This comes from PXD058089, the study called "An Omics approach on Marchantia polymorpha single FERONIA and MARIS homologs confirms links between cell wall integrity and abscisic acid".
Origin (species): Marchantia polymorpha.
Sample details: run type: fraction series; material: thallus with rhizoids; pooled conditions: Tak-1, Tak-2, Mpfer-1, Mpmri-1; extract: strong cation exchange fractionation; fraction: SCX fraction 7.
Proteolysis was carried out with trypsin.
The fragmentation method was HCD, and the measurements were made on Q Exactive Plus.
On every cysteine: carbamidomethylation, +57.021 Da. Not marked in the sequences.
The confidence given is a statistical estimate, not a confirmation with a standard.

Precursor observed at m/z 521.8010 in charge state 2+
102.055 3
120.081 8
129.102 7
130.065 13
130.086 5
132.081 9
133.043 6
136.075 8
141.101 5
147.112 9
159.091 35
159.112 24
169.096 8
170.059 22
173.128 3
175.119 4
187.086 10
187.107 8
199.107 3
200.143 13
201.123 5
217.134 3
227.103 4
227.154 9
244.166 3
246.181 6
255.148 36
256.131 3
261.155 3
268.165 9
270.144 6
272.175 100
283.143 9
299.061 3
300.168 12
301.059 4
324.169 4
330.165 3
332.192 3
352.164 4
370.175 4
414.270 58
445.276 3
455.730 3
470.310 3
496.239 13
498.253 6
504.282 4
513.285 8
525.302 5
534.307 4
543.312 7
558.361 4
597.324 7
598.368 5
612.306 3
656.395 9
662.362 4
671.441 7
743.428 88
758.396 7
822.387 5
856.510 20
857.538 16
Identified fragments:
E immonium	102.055
y1-H2O	129.102
y1-NH3	130.086
internal-PA-CO	141.101
y1	147.112
W immonium	159.091
internal-PA	169.096
internal-IS-CO	173.128
internal-EP-CO	199.107
internal-IS	201.123
internal-EP	227.103
y2	246.181
internal-PAV	268.165
a2	272.175
b2	300.168
internal-SLE	330.165
y4	414.270
precursor-NH3^2	513.285
y5-H2O	525.302
y5	543.312
y6	656.395
y7	743.428
y8	856.510
Peptide: WISLEPAVK [0.99]
Modified residues: none; Elemental formula: C50H79N11O13; Error: +1.5 ppm; Intensity explained: 57%; Backbone bonds with an ion: 7 of 8; Source protein: Importin N-terminal domain-containing protein (AXG93_369s1380, A0A176VSM4); Position in protein: 82-90; Taxon: Marchantia polymorpha; Precursor neutral mass: 1041.587 Da; Order not shown by the fragments: P6-A7